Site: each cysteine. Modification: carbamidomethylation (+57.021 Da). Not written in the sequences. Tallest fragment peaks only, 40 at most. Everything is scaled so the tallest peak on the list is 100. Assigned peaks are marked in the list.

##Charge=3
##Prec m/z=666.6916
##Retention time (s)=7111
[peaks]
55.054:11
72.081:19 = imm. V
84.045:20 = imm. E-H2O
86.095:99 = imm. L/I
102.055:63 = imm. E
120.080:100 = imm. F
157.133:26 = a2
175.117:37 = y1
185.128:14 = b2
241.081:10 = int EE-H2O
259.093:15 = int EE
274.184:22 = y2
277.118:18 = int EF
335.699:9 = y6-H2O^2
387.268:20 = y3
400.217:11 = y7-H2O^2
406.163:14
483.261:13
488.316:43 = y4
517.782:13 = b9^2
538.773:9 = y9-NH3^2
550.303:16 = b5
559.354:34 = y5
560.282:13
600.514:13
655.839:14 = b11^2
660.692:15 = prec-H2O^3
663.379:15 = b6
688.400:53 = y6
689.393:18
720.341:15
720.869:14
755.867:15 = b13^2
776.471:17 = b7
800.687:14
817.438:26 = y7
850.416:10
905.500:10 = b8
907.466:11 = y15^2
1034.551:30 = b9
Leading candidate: LAVEHLIEEFEEATLVR - 99%
Mods: none | Calculated monoisotopic mass: 1997.0470 Da | Mass error: +3.0 ppm | Matched intensity: 86% | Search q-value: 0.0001 | From protein: 3-isopropylmalate dehydratase (HFX_0656, I3R2C0) | Organism: Haloferax mediterranei | Neutral mass: 1997.053 Da | Residues whose order the peaks leave open: L1-A2, V3-H5

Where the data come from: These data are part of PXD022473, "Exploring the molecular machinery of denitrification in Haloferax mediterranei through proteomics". The sample under study is from Haloferax mediterranei ATCC 33500. Experimental condition: strain: R-4 (ATCC 33500); material: membrane fraction (detergent micelles); genotype: wild type; treatment: anaerobic with 50 mM nitrate (denitrifying); time: 6 days anaerobic incubation; medium: 20% salt water with 0.5% yeast extract; extract: Triton X-100 solubilised membrane proteins; method: reversed-phase peptide LC, positive ESI QTOF, Auto MS/MS. Digest: trypsin. Tandem mass spectra were obtained by CID.